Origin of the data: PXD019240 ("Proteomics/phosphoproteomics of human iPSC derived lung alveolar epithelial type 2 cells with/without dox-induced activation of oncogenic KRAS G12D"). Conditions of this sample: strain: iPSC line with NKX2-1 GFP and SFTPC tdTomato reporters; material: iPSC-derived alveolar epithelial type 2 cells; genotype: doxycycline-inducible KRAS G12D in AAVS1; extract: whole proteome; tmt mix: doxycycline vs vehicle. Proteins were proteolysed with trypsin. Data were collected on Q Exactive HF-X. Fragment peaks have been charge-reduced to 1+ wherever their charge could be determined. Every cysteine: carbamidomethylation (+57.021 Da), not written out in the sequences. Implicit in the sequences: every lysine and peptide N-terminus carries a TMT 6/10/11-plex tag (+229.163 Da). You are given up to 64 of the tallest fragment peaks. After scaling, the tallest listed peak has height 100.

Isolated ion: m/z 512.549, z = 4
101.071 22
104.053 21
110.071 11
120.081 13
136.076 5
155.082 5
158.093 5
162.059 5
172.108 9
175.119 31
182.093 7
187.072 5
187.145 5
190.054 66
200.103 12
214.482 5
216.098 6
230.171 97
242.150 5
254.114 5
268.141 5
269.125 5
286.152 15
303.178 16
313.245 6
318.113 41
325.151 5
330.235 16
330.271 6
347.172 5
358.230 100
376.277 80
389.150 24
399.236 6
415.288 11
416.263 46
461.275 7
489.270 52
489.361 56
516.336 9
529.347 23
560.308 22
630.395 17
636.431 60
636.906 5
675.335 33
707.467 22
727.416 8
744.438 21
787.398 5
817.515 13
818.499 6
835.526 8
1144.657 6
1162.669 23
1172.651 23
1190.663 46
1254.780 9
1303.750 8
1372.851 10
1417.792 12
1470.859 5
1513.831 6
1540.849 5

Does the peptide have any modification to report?
No, nothing to report.

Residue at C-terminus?
Arginine, R.

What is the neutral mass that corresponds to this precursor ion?
2046.167 Da = 4 × (m/z − 1.00728).

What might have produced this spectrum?
QMADTGKLNTLLQR
How sure: almost certain

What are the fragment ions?
- 101.071: Imm-Q
- 104.053: Imm-M
- 158.093: y1-NH3
- 175.119: y1
- 187.072: int. AD
- 216.098: int. NT
- 230.171: whole tag
- 242.150: int. LQ
- 286.152: y2-NH3
- 303.178: y2
- 318.113: int. MAD
- 330.235: a1
- 358.230: b1
- 399.236: y3-NH3
- 415.288: int. GK
- 416.263: y3
- 461.275: a2
- 489.270: b2
- 516.336: int. TGK
- 529.347: y4
- 560.308: b3
- 630.395: y5
- 675.335: b4
- 727.416: y6-NH3
- 744.438: y6
- 1162.669: a7
- 1172.651: b7-H2O
- 1190.663: b7
- 1254.780: y9-NH3
- 1303.750: b8
- 1372.851: y10
- 1417.792: b9
- 1470.859: y11-NH3

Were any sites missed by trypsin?
Missed cleavages: 1; C-terminal to K7.

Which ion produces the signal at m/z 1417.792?
At m/z 1417.792 the ion is b9, which denotes the first 9 residues (QMADTGKLN), charge 1+.